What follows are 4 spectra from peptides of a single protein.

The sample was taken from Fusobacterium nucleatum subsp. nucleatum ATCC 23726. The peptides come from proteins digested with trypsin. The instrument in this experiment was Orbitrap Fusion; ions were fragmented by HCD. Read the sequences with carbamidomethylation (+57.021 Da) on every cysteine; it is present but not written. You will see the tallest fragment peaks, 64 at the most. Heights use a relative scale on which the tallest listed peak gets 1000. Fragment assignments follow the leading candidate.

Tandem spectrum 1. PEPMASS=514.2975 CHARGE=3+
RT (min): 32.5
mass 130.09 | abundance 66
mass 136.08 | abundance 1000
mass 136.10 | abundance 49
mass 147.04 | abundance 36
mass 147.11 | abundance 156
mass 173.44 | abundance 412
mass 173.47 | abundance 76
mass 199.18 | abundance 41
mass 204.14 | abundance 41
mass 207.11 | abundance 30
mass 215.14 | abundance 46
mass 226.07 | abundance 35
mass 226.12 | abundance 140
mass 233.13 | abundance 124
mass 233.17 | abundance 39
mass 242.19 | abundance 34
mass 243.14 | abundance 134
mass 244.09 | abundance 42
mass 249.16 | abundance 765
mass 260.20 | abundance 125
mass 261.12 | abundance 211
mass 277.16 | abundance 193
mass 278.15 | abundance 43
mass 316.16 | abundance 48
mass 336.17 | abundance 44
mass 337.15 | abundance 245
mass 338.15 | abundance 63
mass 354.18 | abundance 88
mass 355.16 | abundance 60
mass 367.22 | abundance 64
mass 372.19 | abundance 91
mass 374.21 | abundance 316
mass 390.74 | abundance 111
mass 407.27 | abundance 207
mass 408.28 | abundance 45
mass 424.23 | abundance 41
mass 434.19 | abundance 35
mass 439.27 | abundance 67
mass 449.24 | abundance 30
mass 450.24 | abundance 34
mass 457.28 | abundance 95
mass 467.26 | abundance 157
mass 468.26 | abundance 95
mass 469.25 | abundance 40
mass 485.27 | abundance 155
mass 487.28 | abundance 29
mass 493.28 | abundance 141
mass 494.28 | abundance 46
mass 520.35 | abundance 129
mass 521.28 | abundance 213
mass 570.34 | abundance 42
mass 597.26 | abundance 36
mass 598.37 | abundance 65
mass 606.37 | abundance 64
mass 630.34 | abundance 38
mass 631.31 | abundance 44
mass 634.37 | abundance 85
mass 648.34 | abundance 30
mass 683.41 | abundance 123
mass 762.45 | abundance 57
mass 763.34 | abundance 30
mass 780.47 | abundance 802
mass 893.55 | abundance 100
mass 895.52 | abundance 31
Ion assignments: 136.08 = immonium Y | 780.47 = y6+ | 249.16 = a2+ | 374.21 = int(IPY) | 261.12 = int(PY) | 407.27 = y3+ | 277.16 = b2+ | 147.11 = y1+ | 485.27 = int(IENK) | 520.35 = y4+ | 260.20 = y2+ | 233.13 = int(PY-CO) | 683.41 = y5+ | 390.74 = y6++ | 893.55 = y7+ | 372.19 = int(ENK) | 354.18 = int(ENK-H2O) | 130.09 = y1-NH3+ | 631.31 = b5-NH3+ | 244.09 = int(EN) | 204.14 = y3++ | 242.19 = y2-H2O+ | 648.34 = b5+
Best match: YIENKIPYLFLK (prob. 99%)

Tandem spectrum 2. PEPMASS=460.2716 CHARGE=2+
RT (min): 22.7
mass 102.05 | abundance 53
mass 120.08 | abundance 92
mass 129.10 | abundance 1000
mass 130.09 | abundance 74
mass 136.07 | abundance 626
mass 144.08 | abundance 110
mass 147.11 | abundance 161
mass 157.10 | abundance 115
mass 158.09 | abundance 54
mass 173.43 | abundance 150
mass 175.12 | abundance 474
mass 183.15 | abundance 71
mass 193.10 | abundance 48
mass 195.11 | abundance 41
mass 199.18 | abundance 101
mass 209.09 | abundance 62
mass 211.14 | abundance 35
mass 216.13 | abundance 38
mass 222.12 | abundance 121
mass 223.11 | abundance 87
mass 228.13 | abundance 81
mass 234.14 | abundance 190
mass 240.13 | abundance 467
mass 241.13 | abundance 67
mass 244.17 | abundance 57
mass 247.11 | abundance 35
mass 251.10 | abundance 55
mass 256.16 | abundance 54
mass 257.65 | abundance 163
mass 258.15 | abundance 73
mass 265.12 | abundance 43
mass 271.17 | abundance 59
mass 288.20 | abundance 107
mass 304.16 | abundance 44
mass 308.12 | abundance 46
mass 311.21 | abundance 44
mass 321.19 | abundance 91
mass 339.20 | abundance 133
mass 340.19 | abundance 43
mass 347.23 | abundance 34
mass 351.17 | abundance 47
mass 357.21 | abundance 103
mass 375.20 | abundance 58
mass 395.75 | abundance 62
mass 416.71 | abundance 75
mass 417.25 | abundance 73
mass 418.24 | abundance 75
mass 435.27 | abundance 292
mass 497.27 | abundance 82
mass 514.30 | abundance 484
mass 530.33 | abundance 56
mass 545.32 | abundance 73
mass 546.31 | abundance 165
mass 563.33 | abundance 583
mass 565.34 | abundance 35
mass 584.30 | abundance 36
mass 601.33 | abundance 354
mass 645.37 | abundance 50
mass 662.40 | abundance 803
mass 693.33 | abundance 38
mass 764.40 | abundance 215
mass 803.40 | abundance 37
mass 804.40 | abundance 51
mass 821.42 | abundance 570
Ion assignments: 662.40 = y5+ | 563.33 = y4+ | 175.12 = y1+ | 240.13 = b2-H2O+ | 435.27 = y3+ | 546.31 = y4-NH3+ | 339.20 = b3-H2O+ | 288.20 = y2+ | 357.21 = b3+ | 120.08 = immonium F | 418.24 = y3-NH3+ | 258.15 = b2+ | 545.32 = y4-H2O+ | 395.75 = y6++ | 271.17 = y2-NH3+ | 375.20 = int(VQF) | 158.09 = y1-NH3+ | 102.05 = a1+ | 645.37 = y5-NH3+
Best match: EKVQFLR (prob. 99%)

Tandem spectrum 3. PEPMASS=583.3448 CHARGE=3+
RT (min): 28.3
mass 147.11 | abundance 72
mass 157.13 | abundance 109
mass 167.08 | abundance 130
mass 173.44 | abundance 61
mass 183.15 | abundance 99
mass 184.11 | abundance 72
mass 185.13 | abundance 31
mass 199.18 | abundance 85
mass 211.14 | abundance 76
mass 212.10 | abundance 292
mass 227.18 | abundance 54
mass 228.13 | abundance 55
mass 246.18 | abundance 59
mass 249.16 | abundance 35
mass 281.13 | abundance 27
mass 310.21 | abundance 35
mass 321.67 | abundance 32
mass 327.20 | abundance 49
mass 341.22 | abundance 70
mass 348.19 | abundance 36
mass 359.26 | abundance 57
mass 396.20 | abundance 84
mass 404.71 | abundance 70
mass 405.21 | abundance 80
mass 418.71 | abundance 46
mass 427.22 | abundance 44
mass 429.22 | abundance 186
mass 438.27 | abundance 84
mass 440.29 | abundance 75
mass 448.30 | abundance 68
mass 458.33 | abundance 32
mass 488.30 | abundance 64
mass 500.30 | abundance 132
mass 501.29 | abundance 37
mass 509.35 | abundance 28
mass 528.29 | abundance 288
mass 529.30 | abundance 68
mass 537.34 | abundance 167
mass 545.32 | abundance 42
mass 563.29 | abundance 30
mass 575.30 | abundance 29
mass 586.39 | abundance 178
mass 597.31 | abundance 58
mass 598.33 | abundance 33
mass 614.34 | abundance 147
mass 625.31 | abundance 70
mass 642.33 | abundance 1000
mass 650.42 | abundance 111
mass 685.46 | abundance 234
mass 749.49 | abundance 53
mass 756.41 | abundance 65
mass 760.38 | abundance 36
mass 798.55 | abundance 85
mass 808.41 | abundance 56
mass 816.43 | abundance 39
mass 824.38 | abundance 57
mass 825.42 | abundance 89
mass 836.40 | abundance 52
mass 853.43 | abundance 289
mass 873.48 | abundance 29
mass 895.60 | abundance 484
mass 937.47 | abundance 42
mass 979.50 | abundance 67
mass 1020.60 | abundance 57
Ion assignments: 642.33 = b7+ | 895.60 = y9+ | 212.10 = int(NP) | 853.43 = b9+ | 528.29 = b6+ | 685.46 = y7+ | 429.22 = b5+ | 586.39 = y6+ | 537.34 = int(PLVGAV) | 614.34 = a7+ | 500.30 = a6+ | 183.15 = int(PL-CO) | 798.55 = y8+ | 438.27 = int(PLVGA) | 211.14 = int(PL) | 147.11 = y1+ | 184.11 = int(NP-CO) | 341.22 = int(LVGA) | 625.31 = b7-NH3+ | 448.30 = y9++ | 246.18 = y2+ | 359.26 = y3+ | 228.13 = int(VGA) | 836.40 = b9-NH3+ | 327.20 = int(VGAV) | 418.71 = b9-NH3++ | 427.22 = b9++ | 310.21 = int(PLV) | 458.33 = y4+ | 321.67 = b7++
Best match: RGTGGVNPNPLVGAVIVK (prob. 99%)

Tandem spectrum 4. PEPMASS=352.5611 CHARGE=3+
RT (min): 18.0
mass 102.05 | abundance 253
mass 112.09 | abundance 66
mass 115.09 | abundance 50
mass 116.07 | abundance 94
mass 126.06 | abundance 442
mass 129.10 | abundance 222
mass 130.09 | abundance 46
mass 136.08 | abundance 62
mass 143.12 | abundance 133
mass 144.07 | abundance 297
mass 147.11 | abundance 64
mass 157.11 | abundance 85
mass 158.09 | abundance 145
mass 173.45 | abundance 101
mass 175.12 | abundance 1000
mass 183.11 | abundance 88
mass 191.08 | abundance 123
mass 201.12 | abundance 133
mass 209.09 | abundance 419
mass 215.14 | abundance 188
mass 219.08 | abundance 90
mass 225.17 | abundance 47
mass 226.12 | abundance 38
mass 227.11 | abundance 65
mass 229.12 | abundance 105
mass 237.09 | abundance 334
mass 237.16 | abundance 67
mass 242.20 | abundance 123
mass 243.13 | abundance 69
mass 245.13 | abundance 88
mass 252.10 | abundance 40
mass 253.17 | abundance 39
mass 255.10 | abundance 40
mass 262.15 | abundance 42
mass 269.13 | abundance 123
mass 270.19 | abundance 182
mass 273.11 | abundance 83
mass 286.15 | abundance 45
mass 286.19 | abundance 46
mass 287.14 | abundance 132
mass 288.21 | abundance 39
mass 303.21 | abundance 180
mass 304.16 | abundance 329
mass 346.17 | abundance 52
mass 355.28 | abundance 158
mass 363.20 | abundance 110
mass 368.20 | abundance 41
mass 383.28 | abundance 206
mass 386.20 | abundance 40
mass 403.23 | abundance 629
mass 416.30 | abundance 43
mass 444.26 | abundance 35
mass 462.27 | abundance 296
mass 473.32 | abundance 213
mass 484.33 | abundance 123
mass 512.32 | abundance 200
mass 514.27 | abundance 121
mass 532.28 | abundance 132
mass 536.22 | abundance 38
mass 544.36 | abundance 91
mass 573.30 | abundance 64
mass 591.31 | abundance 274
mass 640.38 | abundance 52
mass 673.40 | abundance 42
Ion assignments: 175.12 = y1+ | 102.05 = immonium E | 473.32 = y4+ | 383.28 = b3+ | 512.32 = b4+ | 270.19 = b2+ | 303.21 = y2+ | 355.28 = a3+ | 158.09 = y1-NH3+ | 242.20 = a2+ | 484.33 = a4+ | 544.36 = y5+ | 157.11 = y1-H2O+ | 237.16 = y4++ | 112.09 = immonium R-NH3 | 640.38 = b6+ | 286.19 = y2-NH3+ | 416.30 = y3+ | 673.40 = y6+ | 253.17 = b2-NH3+
Best match: RIIEAGIKR (prob. 99%)

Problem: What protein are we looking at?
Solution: Riboflavin biosynthesis protein RibD (ribD, D5RAX3).

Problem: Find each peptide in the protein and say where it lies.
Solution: RGTGGVNPNPLVGAVIVK (19-36), RIIEAGIKR (90-98), YIENKIPYLFLK (144-155), EKVQFLR (181-187).

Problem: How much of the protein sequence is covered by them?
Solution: 46 of 369 residues (12%).